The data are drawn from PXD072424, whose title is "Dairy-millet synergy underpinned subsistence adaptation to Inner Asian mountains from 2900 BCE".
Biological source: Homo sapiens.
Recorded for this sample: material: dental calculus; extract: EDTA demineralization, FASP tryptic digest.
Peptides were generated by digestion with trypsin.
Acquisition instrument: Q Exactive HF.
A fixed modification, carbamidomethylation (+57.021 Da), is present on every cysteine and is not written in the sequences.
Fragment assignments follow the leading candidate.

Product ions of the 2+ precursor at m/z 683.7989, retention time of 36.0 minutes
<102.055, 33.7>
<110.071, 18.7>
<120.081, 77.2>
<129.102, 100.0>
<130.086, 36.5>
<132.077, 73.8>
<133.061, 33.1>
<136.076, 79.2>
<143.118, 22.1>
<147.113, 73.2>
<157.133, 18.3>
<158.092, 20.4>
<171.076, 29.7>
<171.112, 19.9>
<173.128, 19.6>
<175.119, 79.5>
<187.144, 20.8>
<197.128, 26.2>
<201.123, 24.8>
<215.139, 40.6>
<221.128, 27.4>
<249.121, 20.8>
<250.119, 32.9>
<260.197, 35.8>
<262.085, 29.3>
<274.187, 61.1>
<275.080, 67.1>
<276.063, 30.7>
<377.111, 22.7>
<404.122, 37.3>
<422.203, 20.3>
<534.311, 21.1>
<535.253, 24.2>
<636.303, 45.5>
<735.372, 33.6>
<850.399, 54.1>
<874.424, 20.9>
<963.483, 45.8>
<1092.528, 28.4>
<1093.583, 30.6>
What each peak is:
147.113: y1 +K
260.197: y2 +I
535.253: y4 +CN[+0.9840]
636.303: y5 +T
735.372: y6 +V
850.399: y7 +D
963.483: y8 +L
1092.528: y9 +E
275.080: b2 +NC
404.122: b3 +E
129.102: y1-H2O
130.086: y1-NH3
377.111: internal TCN[+0.9840]
102.055: immonium E
Candidate sequences:
1. NCELDVTCN[+0.9840]IK - 99%
Modified residues: deamidation on N9
Molecular formula: C54H91N15O22S2
Error: -5.3 ppm
Matched intensity: 42%
Protein: Coagulation factor IX (F9, P00740)
Protein's organism: Homo sapiens